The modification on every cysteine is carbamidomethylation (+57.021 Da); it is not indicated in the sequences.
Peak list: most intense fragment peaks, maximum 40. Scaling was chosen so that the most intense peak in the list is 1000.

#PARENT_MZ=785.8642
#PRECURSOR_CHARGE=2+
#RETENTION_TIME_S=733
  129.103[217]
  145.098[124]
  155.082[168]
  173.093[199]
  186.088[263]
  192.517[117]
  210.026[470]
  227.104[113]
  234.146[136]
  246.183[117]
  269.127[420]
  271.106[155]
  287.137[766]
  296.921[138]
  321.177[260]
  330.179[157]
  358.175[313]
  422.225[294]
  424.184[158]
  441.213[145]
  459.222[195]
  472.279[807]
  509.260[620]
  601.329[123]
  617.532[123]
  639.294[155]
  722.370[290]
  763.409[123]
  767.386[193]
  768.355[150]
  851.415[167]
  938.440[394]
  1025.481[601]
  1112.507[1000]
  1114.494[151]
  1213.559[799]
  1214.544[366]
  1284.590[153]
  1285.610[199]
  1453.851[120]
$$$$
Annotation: y2 +SK at 234.146, y3 +S at 321.177, y4 +T at 422.225, y5 +S at 509.260, y7 +NV at 722.370, y8 +E at 851.415, y9 +S at 938.440, y10 +S at 1025.481, y11 +S at 1112.507, y12 +T at 1213.559, y13 +A at 1284.590, b2 +AT at 173.093, b3 +N at 287.137, b4 +A at 358.175, b5 +T at 459.222, y1-18 at 129.103, b2-18 at 155.082, b3-18 at 269.127, b5-18 at 441.213, a2 at 145.098, a4 at 330.179, internal NA at 186.088
Call: ATNATSSSENVSTSSK
Probability: 99%
PTMs: none | Molecular formula: C60H103N19O30 | Monoisotopic mass: 1569.7118 Da | Bond coverage: 12 of 15 | Measured neutral mass: 1569.714 Da

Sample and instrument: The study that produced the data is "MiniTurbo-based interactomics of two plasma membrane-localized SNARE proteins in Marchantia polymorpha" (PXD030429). Sampled organism(s): Marchantia polymorpha. Digested with trypsin. MS/MS on Q Exactive, fragmentation by HCD.